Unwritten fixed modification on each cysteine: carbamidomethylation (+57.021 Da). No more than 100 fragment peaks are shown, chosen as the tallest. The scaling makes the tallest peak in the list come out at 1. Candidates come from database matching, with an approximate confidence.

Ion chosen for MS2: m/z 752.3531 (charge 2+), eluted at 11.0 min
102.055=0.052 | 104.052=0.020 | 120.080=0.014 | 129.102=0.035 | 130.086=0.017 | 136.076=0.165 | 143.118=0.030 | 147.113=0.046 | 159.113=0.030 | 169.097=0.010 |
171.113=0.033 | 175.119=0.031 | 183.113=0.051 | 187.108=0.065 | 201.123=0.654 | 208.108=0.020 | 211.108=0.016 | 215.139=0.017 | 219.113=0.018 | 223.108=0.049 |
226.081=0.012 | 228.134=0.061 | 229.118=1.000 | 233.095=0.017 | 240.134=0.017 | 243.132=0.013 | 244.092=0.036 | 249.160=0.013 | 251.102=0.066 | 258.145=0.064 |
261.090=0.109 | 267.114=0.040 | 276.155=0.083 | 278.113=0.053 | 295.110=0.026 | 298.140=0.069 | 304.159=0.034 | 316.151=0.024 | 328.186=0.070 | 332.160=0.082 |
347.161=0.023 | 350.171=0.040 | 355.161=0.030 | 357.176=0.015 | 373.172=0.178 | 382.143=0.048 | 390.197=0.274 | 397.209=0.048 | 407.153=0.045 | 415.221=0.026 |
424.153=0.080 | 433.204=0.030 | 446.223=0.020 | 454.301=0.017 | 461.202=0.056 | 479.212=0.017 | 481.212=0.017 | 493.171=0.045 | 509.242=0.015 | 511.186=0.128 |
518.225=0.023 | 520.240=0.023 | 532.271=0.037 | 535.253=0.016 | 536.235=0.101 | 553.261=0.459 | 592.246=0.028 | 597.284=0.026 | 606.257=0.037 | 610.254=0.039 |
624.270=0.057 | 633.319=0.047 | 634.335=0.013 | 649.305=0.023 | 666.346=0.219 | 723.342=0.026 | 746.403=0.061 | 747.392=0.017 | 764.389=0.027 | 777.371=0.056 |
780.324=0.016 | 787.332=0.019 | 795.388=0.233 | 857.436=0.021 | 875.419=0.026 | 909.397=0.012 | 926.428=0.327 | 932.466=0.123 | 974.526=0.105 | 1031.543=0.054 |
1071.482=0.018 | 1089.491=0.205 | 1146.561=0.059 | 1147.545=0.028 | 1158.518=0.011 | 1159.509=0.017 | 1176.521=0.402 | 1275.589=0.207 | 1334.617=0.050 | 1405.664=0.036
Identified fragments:
| m/z | ion |
|---|---|
| 102.06 | Imm-E |
| 104.05 | Imm-M |
| 129.10 | y1-H2O+ |
| 130.09 | y1-NH3+ |
| 136.08 | Imm-Y |
| 147.11 | y1+ |
| 159.11 | internal VS-CO |
| 169.10 | internal VS-H2O |
| 187.11 | internal VS |
| 201.12 | a2+ |
| 211.11 | b2-H2O+ |
| 215.14 | internal EI-CO |
| 223.11 | internal SY-CO |
| 226.08 | internal NE-H2O |
| 229.12 | b2+ |
| 233.10 | internal ME-CO |
| 243.13 | internal EI |
| 244.09 | internal NE |
| 251.10 | internal SY |
| 258.15 | y2-H2O+ |
| 261.09 | internal ME |
| 267.11 | internal YM-CO |
| 276.16 | y2+ |
| 278.11 | internal YN |
| 295.11 | internal YM |
| 298.14 | internal EVS-H2O |
| 316.15 | internal EVS |
| 328.19 | b3+ |
| 332.16 | internal VSY-H2O |
| 350.17 | internal VSY |
| 373.17 | y3-NH3+ |
| 382.14 | internal SYM |
| 390.20 | y3+ |
| 397.21 | b4-H2O+ |
| 407.15 | internal YNE |
| 415.22 | b4+ |
| 424.15 | internal YME |
| 479.21 | internal EVSY |
| 481.21 | internal VSYM |
| 511.19 | internal SYME |
| 520.24 | internal EIYN |
| 535.25 | y4-H2O+ |
| 536.24 | y4-NH3+ |
| 553.26 | y4+ |
| 666.35 | y5+ |
| 777.37 | y6-H2O+ |
| 795.39 | y6+ |
| 909.40 | y7-NH3+ |
| 926.43 | y7+ |
| 1071.48 | y8-H2O+ |
| 1089.49 | y8+ |
| 1158.52 | y9-H2O+ |
| 1176.52 | y9+ |
| 1275.59 | y10+ |
Top hit: VEVSYMEIYNEK
Chance of being right: 99%
Calculated mass: 1502.6963 Da; Intensity explained: 79%; Cleavages seen: 10 of 11; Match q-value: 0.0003; Neutral mass: 1502.692 Da

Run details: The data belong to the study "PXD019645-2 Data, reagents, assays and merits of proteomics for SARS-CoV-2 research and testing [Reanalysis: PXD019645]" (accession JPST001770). The proteins were cleaved with trypsin. Spectra were acquired on Orbitrap Fusion Lumos.